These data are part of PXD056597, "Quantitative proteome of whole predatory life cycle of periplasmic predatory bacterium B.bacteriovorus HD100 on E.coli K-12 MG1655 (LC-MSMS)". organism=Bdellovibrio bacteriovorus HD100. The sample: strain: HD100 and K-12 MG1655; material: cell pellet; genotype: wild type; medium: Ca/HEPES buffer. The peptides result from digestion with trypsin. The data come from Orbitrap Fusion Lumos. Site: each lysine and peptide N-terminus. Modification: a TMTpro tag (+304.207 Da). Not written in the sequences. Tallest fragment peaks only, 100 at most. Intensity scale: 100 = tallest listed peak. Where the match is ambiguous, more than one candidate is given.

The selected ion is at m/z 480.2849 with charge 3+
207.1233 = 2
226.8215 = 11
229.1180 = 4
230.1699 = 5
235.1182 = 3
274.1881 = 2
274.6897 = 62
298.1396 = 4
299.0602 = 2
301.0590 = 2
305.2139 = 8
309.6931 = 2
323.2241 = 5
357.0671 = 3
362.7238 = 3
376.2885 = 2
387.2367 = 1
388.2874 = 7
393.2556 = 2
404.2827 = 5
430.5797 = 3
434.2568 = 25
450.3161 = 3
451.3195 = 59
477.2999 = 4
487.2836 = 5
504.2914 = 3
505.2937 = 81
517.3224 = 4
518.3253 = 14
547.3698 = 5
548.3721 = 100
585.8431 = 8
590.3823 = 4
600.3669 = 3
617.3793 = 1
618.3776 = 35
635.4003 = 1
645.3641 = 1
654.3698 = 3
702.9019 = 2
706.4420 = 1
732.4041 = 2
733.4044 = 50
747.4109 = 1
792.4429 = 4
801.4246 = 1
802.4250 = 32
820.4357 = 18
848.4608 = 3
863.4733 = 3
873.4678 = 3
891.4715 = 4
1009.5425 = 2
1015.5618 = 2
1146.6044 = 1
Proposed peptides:
  EALDSAPK (99%)
Modified residues: only the fixed ones | Formula: C51[13C]14H109N11[15N]4O20 | Calculated monoisotopic mass: 1437.8324 Da | Precursor mass error: +0.3 ppm | Explained intensity: 81% | Bond coverage: 7 of 7 | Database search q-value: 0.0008 | Species: Bdellovibrio bacteriovorus | Measured neutral mass: 1437.833 Da
Labelled peaks:
229.1180,internal LD
274.6897,y(2)++
305.2139,intact tag
434.2568,b(1)
451.3195,y(1)
477.2999,a(2)
487.2836,b(2)-H2O
505.2937,b(2)
548.3721,y(2)
590.3823,a(3)
600.3669,b(3)-H2O
618.3776,b(3)
706.4420,y(4)
733.4044,b(4)
792.4429,a(5)
802.4250,b(5)-H2O
820.4357,b(5)
863.4733,a(6)
873.4678,b(6)-H2O
891.4715,b(6)